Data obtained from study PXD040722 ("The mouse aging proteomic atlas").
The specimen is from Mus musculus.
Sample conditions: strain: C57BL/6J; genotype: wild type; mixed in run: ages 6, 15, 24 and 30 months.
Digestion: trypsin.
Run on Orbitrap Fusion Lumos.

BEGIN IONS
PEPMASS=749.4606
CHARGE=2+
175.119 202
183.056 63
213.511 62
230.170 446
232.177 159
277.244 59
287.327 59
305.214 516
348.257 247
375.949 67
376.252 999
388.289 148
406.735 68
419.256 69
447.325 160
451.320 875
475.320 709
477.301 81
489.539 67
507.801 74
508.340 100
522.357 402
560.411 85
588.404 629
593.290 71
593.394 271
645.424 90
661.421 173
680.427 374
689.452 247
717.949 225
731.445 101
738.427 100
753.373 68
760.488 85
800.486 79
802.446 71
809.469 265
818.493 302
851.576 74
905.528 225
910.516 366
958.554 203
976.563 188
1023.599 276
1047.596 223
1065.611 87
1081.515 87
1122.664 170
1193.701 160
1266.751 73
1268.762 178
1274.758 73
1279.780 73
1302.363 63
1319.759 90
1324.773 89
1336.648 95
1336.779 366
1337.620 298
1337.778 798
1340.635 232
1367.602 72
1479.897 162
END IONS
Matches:
1. (tmtpro)-AVLTESAAK(tmtpro), probability 0.99
PTMs: a TMTpro tag on the N-terminus and a TMTpro tag on K9 | Chemical formula: C54[13C]14H118N12[15N]4O20 | Precursor mass error: +0.5 ppm | Share of listed intensity explained: 57% | Backbone bonds with an ion: 8 of 8 | Protein match: Pre-B-cell leukemia transcription factor-interacting protein 1 (Pbxip1, Q3TVI8) | Residues: 73-81 | Protein's organism: Mus musculus | Cleavage: one end was not made by the enzyme | Order not fixed by the main ion series: none
Explained peaks: cleaved tag = 305.214 | a1 = 348.257 | b1 = 376.252 | a2 = 447.325 | y1 = 451.320 | b2 = 475.320 | y2 = 522.357 | a3 = 560.411 | b3 = 588.404 | y3 = 593.394 | y4 = 680.427 | b4 = 689.452 | b5-H2O = 800.486 | y5 = 809.469 | b5 = 818.493 | b6 = 905.528 | y6 = 910.516 | b7-H2O = 958.554 | b7 = 976.563 | y7 = 1023.599 | b8 = 1047.596 | y8 = 1122.664